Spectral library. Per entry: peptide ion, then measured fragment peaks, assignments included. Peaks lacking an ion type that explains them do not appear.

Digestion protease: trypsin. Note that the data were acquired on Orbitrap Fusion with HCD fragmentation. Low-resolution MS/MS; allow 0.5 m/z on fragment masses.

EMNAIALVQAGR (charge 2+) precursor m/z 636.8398
175.26|7.6% y1
233.12|13.5% a2
303.16|9.6% y3
357.12|44.4% b3-H2O
375.08|22.0% b3
428.19|27.8% b4-H2O
431.28|24.5% y4
446.12|21.3% b4
447.13|7.3% b4 M+1
513.31|9.1% y5-NH3
530.23|18.4% y5
559.28|11.1% b5
628.07|7.4% precursor-H2O²⁺
643.46|42.0% y6
644.42|10.0% y6 M+1
714.48|100.0% y7
715.43|29.9% y7 M+1
827.53|63.1% y8
828.49|16.0% y8 M+1
898.53|12.2% y9
1012.63|24.5% y10
1013.54|13.1% y10 M+1
P(correct): 0.99

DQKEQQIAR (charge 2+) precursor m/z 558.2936
175.07|16.8% y1
226.09|8.3% b2-H2O
227.09|17.0% b2-NH3
244.11|28.7% b2
246.13|23.9% y2
354.33|4.7% b3-H2O
355.22|5.7% b3-NH3
359.14|19.3% y3
372.31|5.8% b3
436.88|85.0% y7²⁺
483.27|13.0% b4-H2O
487.38|22.6% y4
488.25|6.5% y4 M+1
501.02|75.9% y8²⁺ or b4
549.25|20.0% precursor-H2O²⁺
615.44|57.3% y5
616.33|19.5% y5 M+1
726.48|8.9% y6-H2O
727.48|9.6% y6-NH3
744.45|100.0% y6
745.41|42.7% y6 M+1
872.51|63.4% y7
873.55|26.0% y7 M+1
P(correct): 0.99

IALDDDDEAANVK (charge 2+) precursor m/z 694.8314
147.02|20.1% y1
157.08|55.1% a2
185.10|81.3% b2
298.28|15.2% b3
360.20|19.6% y3
431.31|18.3% y4
502.33|27.2% y5
510.28|20.8% b5-H2O
746.48|22.7% y7
976.48|27.3% y9
977.35|20.8% y9 M+1
1091.48|100.0% y10
1092.41|33.6% y10 M+1
1204.47|49.0% y11
1205.52|33.9% y11 M+1
1275.54|33.7% y12
1276.65|23.2% y12 M+1
P(correct): 0.99

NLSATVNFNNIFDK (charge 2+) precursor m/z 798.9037
147.04|11.3% y1
200.12|100.0% a2
211.10|8.6% b2-NH3
228.11|63.8% b2
244.08|5.2% y2-H2O
262.10|10.6% y2
297.16|24.7% b3-H2O
315.15|15.6% b3
368.17|10.3% b4-H2O
409.29|30.2% y3
469.20|13.0% b5-H2O
487.25|7.2% b5
568.38|8.1% b6-H2O
586.19|9.4% b6
632.77|6.4% y11-H2O²⁺
636.43|10.0% y5
733.34|6.2% y6-NH3
750.48|22.7% y6
751.48|8.3% y6 M+1
897.45|23.0% y7
994.47|7.4% y8-NH3
1011.48|62.5% y8
1012.54|19.6% y8 M+1
1110.49|29.4% y9
1111.59|12.3% y9 M+1
1193.67|5.5% y10-H2O
1211.62|45.4% y10
1212.67|20.5% y10 M+1
1265.59|7.2% y11-NH3
1282.69|37.7% y11
1283.56|10.1% y11 M+1
1352.65|9.7% y12-NH3
1369.66|66.4% y12
1370.70|27.4% y12 M+1
P(correct): 0.99